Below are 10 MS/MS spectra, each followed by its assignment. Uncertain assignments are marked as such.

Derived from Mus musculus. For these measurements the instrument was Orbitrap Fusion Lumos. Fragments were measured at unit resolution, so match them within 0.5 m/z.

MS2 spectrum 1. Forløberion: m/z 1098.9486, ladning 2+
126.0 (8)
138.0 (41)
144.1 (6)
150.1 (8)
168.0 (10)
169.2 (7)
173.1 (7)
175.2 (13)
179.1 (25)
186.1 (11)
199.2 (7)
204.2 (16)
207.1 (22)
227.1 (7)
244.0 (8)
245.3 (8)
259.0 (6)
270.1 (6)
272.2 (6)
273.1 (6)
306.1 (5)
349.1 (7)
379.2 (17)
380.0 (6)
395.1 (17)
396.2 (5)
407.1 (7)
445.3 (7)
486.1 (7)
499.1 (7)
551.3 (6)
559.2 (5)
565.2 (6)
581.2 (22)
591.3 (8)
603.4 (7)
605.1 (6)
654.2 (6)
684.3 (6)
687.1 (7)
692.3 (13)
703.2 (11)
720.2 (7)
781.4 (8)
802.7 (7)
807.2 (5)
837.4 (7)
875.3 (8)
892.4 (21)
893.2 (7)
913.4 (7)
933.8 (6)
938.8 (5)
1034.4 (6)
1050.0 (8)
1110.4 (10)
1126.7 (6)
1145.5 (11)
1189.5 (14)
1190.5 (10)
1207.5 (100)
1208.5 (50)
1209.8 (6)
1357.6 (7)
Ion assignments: y1 (175.2), b3-H3PO4 (270.1), y3 (395.1), y3 M+1 (396.2), b4-H3PO4 (407.1), y5 (581.2), y6-H2O (692.3), a6 (703.2), b7-H3PO4 (720.2), y7 (781.4), b8 (875.3), b9-H3PO4 (892.4), y10 (1110.4), y11-H2O (1189.5), y11 (1207.5), y11 M+1 (1208.5)
Match: S[+79.9663]ISHPESGDPPTMAEGEGYR
Reliability: 0.60
Also possible: SIS[+79.9663]HPESGDPPTMAEGEGYR 0.35

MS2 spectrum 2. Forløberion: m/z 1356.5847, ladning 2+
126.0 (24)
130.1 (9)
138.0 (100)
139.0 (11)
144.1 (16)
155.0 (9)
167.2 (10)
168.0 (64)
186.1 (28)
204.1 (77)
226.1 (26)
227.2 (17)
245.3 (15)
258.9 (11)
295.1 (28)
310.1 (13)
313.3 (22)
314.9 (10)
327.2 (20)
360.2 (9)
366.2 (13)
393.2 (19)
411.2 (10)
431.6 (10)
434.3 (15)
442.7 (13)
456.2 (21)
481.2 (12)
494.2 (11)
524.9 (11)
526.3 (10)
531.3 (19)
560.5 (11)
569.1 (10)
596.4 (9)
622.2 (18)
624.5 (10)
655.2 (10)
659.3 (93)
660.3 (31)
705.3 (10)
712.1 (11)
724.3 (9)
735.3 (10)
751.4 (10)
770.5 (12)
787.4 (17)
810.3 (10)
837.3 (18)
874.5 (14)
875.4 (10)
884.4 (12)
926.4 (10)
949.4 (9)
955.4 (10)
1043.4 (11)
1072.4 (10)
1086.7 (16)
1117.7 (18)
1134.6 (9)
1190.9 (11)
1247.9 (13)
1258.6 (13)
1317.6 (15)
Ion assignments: nothing assigned
Match: unassigned

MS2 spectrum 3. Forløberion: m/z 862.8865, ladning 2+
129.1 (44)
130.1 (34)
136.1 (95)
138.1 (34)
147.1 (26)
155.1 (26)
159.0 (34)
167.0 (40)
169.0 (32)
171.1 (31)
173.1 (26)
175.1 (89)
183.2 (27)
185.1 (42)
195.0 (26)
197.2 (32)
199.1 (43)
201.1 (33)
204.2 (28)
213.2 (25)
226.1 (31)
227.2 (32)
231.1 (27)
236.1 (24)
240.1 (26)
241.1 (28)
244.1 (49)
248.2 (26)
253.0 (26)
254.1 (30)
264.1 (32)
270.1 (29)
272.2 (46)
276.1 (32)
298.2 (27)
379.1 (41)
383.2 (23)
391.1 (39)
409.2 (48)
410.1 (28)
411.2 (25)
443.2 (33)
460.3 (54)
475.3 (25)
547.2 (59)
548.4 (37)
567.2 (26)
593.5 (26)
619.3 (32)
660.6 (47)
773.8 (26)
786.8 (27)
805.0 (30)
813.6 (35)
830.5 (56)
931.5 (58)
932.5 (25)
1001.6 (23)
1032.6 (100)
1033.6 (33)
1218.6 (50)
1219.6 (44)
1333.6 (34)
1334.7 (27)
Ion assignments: Imm-W (159.0), y1 (175.1), a2 (227.2), y2 (276.1), b4-H3PO4 (409.2), y4 (460.3), y5 (547.2), parent-H3PO4(2+) (813.6), y8 (830.5), y9 (931.5), y9 M+1 (932.5), y10 (1032.6), y10 M+1 (1033.6), y11 (1218.6), y11 M+1 (1219.6), y12 (1333.6), y12 M+1 (1334.7)
Match: S[+79.9663]SHDWTTGLLSPSTR
Reliability: 0.65
Also possible: SS[+79.9663]HDWTTGLLSPSTR 0.30

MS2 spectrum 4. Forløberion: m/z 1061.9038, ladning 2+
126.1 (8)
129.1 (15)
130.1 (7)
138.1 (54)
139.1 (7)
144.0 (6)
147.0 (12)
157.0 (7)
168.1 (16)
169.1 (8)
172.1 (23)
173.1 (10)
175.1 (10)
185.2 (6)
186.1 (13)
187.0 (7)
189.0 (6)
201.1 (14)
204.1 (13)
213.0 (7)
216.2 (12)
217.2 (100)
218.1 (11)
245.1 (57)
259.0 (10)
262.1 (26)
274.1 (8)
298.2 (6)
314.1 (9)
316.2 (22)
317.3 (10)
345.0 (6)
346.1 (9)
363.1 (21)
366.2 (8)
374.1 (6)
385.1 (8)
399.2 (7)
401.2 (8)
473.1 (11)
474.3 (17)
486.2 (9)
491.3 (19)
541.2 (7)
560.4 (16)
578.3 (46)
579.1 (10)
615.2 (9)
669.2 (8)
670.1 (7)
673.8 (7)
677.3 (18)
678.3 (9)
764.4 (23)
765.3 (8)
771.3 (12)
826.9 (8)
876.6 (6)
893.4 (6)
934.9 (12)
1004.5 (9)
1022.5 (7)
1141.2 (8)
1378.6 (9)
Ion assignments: y1-H2O (129.1), y1 (147.0), a2 (217.2), b2 (245.1), y2 (262.1), b3-H2O (298.2), b3 (316.2), y3-H2O (345.0), y3-NH3 (346.1), y3 (363.1), y4-NH3 (474.3), y4 (491.3), y10-H2O(2+) or y5-H2O (560.4), y5 (578.3), y5 M+1 (579.1), y6 (677.3), y6 M+1 (678.3), y7 (764.4), y7 M+1 (765.3), y8 (893.4), y9-H2O (1004.5), y9 (1022.5), y13-H3PO4 (1378.6)
Match: MLAESDDS[+79.9663]GDEESVSQTDK
Reliability: 0.70
Also possible: MLAES[+79.9663]DDSGDEESVSQTDK 0.30

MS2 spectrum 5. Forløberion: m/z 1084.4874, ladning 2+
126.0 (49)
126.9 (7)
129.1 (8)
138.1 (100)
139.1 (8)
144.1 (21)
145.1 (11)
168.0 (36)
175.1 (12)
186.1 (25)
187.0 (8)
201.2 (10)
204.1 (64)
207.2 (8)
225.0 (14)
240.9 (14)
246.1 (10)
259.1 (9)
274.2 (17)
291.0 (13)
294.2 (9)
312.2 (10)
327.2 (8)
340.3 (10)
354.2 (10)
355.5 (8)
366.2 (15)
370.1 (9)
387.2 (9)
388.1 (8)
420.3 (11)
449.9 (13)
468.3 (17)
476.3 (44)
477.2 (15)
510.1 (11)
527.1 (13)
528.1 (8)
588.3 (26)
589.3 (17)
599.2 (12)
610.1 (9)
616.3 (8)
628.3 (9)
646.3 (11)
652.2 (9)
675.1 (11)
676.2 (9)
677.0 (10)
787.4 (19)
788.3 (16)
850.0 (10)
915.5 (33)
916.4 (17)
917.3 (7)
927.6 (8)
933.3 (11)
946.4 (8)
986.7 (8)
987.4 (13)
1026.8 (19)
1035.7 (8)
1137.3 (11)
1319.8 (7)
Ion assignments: nothing assigned
Match: no reliable match

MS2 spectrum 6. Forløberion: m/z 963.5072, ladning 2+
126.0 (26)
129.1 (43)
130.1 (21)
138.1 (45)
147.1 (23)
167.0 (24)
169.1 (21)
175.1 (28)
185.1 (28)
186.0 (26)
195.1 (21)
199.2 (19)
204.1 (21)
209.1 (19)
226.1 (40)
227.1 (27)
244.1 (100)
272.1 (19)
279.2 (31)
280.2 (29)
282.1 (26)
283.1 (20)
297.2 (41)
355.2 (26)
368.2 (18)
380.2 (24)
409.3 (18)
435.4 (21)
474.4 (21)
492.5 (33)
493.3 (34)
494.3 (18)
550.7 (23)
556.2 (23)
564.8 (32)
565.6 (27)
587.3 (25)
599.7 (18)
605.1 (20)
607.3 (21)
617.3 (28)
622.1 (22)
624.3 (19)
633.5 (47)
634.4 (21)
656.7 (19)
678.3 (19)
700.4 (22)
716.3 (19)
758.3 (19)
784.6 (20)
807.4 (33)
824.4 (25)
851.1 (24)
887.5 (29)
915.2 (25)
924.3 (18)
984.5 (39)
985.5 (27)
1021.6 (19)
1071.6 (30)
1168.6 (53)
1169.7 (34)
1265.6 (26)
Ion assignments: y1-H2O (129.1), y1 (147.1), b2-NH3 (209.1), b2 (226.1), y2 (244.1), b3-H2O (279.2), b3 (297.2), y3-H2O (355.2), y4 (474.4), b11-H3PO4(2+) (564.8), y5 (587.3), y6 (700.4), b8-H3PO4 (807.4), y15(2+) (851.1), b8-H2O (887.5), y8 (924.3), b9-H2O (984.5), b9-H2O M+1 (985.5), y9 (1021.6), b10-H2O (1071.6)
Match: KPAQTLVS[+79.9663]PSHLLTEPK
Reliability: 0.70
Also possible: KPAQT[+79.9663]LVSPSHLLTEPK 0.25

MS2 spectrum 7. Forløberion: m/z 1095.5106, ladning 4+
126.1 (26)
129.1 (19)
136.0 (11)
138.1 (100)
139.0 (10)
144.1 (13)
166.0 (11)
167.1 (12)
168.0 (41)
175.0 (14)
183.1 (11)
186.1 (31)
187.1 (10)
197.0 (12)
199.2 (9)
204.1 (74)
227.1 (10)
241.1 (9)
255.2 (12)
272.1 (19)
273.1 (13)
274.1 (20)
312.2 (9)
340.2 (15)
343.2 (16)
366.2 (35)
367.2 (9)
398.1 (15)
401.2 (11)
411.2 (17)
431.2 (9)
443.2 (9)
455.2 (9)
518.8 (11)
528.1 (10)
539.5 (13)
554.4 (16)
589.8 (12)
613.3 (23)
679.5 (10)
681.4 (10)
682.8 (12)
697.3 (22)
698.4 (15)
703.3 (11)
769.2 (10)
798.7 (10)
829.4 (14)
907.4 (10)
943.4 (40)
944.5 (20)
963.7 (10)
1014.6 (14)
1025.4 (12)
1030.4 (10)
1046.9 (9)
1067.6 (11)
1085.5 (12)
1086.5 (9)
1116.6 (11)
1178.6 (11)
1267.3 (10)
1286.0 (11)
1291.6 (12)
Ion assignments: nothing assigned
Match: none found

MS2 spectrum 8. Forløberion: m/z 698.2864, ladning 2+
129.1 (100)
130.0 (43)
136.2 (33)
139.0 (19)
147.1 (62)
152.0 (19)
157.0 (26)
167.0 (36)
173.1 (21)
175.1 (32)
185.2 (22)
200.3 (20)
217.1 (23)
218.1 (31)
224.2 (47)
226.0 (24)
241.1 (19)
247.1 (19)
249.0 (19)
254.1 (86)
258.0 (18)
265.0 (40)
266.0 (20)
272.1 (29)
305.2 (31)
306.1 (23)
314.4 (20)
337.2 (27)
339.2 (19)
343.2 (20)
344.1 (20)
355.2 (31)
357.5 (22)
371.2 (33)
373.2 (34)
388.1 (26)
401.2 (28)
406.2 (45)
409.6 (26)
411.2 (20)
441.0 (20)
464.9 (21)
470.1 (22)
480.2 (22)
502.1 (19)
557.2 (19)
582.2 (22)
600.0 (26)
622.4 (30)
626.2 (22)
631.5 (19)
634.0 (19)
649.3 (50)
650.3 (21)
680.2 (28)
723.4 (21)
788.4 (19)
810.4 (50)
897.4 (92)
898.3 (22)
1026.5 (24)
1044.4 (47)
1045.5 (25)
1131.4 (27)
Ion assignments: y1-H2O (129.1), y1 (147.1), b2-H3PO4 (167.0), y2 (218.1), b3-H3PO4 (254.1), b2 (265.0), y3 (305.2), b4-H3PO4 (401.2), y4 (406.2), y6 (622.4), parent-H3PO4(2+) (649.3), y7 (723.4), y8 (810.4), y9 (897.4), y9 M+1 (898.3), y10 (1044.4), y10 M+1 (1045.5), y11 (1131.4)
Match: S[+79.9663]PSFSSTSETSAK
Reliability: 0.90
Also possible: SPS[+79.9663]FSSTSETSAK 0.05

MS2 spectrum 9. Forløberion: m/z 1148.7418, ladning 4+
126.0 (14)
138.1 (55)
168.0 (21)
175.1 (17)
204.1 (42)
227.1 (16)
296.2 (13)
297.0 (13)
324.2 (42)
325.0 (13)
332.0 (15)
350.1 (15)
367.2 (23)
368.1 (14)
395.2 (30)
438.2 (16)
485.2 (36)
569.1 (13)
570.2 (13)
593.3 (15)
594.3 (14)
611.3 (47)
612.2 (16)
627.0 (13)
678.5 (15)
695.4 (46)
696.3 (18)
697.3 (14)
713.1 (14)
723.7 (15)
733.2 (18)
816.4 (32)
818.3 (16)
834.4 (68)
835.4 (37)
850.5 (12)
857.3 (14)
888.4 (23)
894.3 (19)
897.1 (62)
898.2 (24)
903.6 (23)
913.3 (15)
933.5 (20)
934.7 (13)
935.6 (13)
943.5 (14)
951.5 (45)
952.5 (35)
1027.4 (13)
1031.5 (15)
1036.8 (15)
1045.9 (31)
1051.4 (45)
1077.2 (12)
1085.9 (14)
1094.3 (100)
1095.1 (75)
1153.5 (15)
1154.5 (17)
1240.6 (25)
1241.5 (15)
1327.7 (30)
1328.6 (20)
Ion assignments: nothing assigned
Match: no confident match

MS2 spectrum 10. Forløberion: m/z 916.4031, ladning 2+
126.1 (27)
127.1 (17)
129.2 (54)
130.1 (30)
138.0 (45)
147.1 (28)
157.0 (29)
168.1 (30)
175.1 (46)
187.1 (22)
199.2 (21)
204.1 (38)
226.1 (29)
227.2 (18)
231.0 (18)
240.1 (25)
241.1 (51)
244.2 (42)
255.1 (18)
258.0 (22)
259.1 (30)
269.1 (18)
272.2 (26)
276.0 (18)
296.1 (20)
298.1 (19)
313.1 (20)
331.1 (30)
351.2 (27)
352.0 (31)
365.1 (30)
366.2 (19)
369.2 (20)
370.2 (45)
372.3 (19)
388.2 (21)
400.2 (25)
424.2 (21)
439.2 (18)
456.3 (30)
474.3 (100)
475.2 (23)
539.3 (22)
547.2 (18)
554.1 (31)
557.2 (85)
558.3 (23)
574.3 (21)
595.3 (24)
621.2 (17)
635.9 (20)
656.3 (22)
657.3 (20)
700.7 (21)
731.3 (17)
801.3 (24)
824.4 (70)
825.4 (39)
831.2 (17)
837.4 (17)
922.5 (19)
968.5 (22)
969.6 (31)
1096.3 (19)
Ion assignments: y1-H2O (129.2), y1 or a2 (147.1), b2-H2O (157.0), b2 (175.1), b3-H2O (244.2), y2-NH3 (259.1), y2 (276.0), b4-H2O (331.1), y9-H3PO4(2+) or y4-H2O (456.3), y4 (474.3), y4 M+1 (475.2), y5-H3PO4 (557.2), y5-H3PO4 M+1 (558.3), y6-H3PO4 (656.3), y8-H3PO4 (824.4), y8 (922.5), y10-H3PO4 (968.5)
Match: SSSSSSSGVGSPAVT[+79.9663]PTEK
Reliability: 0.85
Also possible: SSSSSSSGVGSPAVTPT[+79.9663]EK 0.10